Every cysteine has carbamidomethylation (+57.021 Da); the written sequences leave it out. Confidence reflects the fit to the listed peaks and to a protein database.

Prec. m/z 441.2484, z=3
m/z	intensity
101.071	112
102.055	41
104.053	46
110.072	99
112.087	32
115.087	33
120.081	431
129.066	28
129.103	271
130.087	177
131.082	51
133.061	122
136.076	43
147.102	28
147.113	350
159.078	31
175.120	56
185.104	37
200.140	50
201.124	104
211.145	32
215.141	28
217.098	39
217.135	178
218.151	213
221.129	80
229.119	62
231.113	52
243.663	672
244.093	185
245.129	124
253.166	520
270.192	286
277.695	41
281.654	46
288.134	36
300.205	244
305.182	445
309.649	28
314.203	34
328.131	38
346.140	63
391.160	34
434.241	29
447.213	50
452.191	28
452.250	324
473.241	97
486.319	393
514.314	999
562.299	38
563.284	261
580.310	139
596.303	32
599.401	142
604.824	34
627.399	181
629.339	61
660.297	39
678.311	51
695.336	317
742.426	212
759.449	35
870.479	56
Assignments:
- 101.071: imm(Q)
- 112.087: imm(R-NH3)
- 120.081: imm(F)
- 129.103: y1-H2O
- 130.087: y1-NH3
- 131.082: int(SA-CO)
- 147.113: y1
- 159.078: int(SA)
- 175.120: b3-H2O²⁺
- 200.140: y2-H2O
- 201.124: y2-NH3
- 217.135: int(PF-CO)
- 218.151: y2
- 229.119: int(LD)
- 244.093: int(DQ)
- 245.129: int(PF)
- 253.166: b2-NH3
- 270.192: b2
- 281.654: y5-H2O²⁺
- 305.182: y3
- 314.203: b5²⁺
- 391.160: int(DQF)
- 434.241: y4-H2O
- 452.250: y4
- 473.241: int(PFLD)
- 486.319: a4
- 514.314: b4
- 562.299: y5-H2O
- 563.284: y5-NH3
- 580.310: y5
- 599.401: a5
- 604.824: y10²⁺
- 627.399: b5
- 678.311: y6-NH3
- 695.336: y6
- 742.426: b6
- 870.479: b7
Candidate peptides:
#1 IRPFLDQFSAK (0.99)
Modified residues: none
Elemental formula: C62H96N16O16
Share of listed intensity explained: 77%
Bonds covered: 9 of 10
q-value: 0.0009
Protein match: Apolipoprotein A-I (APOA1, P08250)
Protein's organism: Gallus gallus
Precursor neutral mass: 1320.723 Da
Order taken from the database: P3-F4

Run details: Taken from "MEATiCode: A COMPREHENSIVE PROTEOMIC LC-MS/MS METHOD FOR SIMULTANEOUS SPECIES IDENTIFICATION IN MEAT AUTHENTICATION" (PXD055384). Oven-cooked meat, solvent rinses, ammonium bicarbonate extraction, SDC in-solution trypsin digestion with DTT/IAA, ZipTip C18 desalting; nano-UHPLC C18 35-min gradient, Q Exactive Plus positive mode Top10 DDA. Experimental condition: extract: ammonium bicarbonate protein extract, tryptic digest. Proteolysis: trypsin. Acquired with HCD fragmentation.